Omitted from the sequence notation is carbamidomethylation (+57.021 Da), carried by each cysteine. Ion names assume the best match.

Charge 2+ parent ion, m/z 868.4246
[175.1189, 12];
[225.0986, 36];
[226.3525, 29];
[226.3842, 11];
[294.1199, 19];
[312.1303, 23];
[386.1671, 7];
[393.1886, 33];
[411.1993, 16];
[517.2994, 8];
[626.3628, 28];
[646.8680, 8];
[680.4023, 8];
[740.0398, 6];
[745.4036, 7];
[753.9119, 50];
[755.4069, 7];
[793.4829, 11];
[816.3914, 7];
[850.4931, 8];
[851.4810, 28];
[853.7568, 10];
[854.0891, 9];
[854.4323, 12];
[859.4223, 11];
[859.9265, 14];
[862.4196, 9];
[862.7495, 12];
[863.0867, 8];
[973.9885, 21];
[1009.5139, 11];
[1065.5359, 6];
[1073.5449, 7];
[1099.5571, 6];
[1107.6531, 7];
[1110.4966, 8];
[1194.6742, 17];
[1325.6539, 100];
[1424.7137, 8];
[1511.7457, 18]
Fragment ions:
- 175.1189: y1 +R
- 626.3628: y6
- 755.4069: y7 +E
- 1099.5571: y10 +NMV
- 1325.6539: y12 +PE
- 1424.7137: y13 +V
- 1511.7457: y14 +S
- 225.0986: b2 +SH
- 312.1303: b3 +S
- 411.1993: b4 +V
- 1110.4966: b10
- 816.3914: y15-NH3++
- 294.1199: b3-H2O
- 393.1886: b4-H2O
- 859.4223: precursor-H2O++
- 859.9265: precursor-H2O++ 13C
Shortlist:
#1 SHSVPENMVEPPLSGR	0.90
Modifications: none | Elemental formula: C73H118N22O25S | Calculated monoisotopic mass: 1734.8359 Da | Precursor mass error: -0.7 ppm | Matched intensity: 53% | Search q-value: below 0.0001 | Protein: Pleckstrin homology domain-containing family G member 3 (PLEKHG3, A1L390) | Protein positions: 1079-1094 | Taxon: Homo sapiens | Observed mass: 1734.835 Da

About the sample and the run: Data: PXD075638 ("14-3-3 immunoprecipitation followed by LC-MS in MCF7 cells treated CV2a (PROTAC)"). Organism(s): Homo sapiens. The study tests whether a molecular glue-based PROTAC (CV2a), linking a 14-3-3/ERα stabilizer to a VHL ligand, stabilizes the 14-3-3/ERα complex in cells. MCF7 cells were treated with vehicle (DMSO) or 10 µM CV2a for 6 or 24 h, and endogenous 14-3-3 was immunoprecipitated and its interactors were profiled by label-free LC-MS/MS. The sample: strain: MCF7; material: cells; extract: pan-14-3-3 immunoprecipitation. Cleaved with trypsin. How were the spectra acquired? On Orbitrap Exploris 480, using HCD.